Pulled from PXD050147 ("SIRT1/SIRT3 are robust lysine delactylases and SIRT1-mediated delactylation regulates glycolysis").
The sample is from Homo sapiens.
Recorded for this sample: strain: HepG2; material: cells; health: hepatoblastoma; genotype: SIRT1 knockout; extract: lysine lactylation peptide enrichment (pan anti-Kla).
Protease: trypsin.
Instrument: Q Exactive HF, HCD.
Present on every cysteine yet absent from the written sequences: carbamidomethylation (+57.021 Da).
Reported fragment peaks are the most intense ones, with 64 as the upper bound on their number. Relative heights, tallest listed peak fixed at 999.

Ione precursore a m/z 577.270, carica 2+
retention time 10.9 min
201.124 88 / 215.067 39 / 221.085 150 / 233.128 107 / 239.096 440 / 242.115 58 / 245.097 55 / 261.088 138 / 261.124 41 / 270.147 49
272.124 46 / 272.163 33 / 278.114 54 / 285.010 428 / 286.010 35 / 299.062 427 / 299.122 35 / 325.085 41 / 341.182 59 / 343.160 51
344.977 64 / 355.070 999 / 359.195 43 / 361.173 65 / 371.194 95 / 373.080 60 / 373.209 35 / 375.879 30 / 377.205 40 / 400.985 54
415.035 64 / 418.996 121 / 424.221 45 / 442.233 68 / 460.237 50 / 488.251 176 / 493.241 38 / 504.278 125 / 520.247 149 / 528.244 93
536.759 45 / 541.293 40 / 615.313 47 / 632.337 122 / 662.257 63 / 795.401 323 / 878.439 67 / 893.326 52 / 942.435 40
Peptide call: NPM(+15.99)YQK(+72.02)ER
Match probability: 40%
Explained peaks: 504.278 y3, 632.337 y4, 795.401 y5, 942.435 y6, 520.247 y7^2+, 615.313 y4-NH3, 878.439 y6-CH4SO, 488.251 y7-CH4SO^2+